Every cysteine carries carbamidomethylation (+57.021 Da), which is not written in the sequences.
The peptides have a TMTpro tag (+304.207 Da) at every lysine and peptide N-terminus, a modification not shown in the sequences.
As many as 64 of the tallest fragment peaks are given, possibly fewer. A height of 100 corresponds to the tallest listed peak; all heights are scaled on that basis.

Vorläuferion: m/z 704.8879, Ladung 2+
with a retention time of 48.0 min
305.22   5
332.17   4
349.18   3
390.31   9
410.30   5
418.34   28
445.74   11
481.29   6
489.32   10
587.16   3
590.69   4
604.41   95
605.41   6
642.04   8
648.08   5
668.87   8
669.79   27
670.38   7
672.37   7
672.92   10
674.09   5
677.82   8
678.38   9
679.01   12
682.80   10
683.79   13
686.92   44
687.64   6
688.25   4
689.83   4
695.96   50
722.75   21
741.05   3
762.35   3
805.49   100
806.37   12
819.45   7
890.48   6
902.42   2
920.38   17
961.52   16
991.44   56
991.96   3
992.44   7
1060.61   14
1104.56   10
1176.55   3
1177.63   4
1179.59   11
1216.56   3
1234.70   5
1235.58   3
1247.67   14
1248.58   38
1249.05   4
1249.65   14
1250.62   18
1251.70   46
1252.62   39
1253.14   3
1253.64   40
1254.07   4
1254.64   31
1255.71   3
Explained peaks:
332.17,y3-NH3
349.18,y3
390.31,a1
418.34,b1
489.32,b2
604.41,b3
605.41,b3 M+1
695.96,p-H2O++
762.35,b5
805.49,y9
806.37,y9 M+1
819.45,b6
890.48,b7
902.42,y10-H2O
920.38,y10
961.52,b8
991.44,y11
1060.61,b9
1216.56,b11-H2O
1234.70,b11
1235.58,b11 M+1
Likeliest peptide: LADTGGAAVSSR, 99%
Calculated monoisotopic mass: 1407.7642 Da
Precursor error: -2.1 ppm
Share of listed intensity explained: 45%
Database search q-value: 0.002
Source protein: Beta-carotene ketolase (KY5_7666, A0A291QMH0)
Position in protein: 38-49
Organism: Streptomyces formicae
Order not shown by the fragments: T4-G5

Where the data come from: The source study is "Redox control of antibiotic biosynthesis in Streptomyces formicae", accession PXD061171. The material is from Streptomyces formicae. Sample conditions: material: whole-cell biomass; medium: SFM agar; time: 5 days growth. The peptides come from proteins digested with trypsin. Instrument and fragmentation method: Orbitrap Eclipse, CID. Fragments were measured at unit resolution, so match them within 0.5 m/z.